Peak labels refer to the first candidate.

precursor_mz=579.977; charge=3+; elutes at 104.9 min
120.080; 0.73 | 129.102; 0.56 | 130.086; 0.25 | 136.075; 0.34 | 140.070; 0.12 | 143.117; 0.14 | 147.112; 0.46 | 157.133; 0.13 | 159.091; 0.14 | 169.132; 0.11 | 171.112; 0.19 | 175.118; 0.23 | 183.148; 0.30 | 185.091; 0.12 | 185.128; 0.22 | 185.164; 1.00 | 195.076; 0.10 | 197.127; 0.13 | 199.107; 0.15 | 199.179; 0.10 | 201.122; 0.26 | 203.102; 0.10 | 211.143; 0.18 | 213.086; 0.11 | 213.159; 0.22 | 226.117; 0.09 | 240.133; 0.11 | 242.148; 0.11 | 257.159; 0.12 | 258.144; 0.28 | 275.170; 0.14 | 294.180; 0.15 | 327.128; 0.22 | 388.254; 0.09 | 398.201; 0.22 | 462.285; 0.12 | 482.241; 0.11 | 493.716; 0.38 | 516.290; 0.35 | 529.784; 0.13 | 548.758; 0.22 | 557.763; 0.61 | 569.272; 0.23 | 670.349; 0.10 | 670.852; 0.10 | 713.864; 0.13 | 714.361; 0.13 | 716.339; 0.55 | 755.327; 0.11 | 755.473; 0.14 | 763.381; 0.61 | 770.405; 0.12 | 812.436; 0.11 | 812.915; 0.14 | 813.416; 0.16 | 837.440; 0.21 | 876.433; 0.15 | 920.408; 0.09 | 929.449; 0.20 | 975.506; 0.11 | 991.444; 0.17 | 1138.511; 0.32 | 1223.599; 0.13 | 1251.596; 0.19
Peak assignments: 147.112: y1; 275.170: y2; 388.254: y3; 670.349: y11++; 763.381: y13++; 812.915: y14++; 213.159: b2; 129.102: y1-H2O; 130.086: y1-NH3; 257.159: y2-H2O; 258.144: y2-NH3; 185.164: a2; 120.080: Imm-F; 136.075: Imm-Y; 670.852: y11++ isotope; 813.416: y14++ isotope
Putative peptide: LVADAVRDEYAFLQK (confidence 90%)
Modified residues: none
Theoretical neutral mass: 1736.9097 Da
Intensity explained: 38%
Bond coverage: 6 of 14
Measured neutral mass: 1736.909 Da

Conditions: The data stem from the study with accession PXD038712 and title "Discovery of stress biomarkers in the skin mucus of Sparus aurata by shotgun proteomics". The sample is from Sparus aurata. The sample: material: skin mucus; treatment: repeated net-handling. enzyme=trypsin. The mass spectrometer used for acquisition was Q Exactive.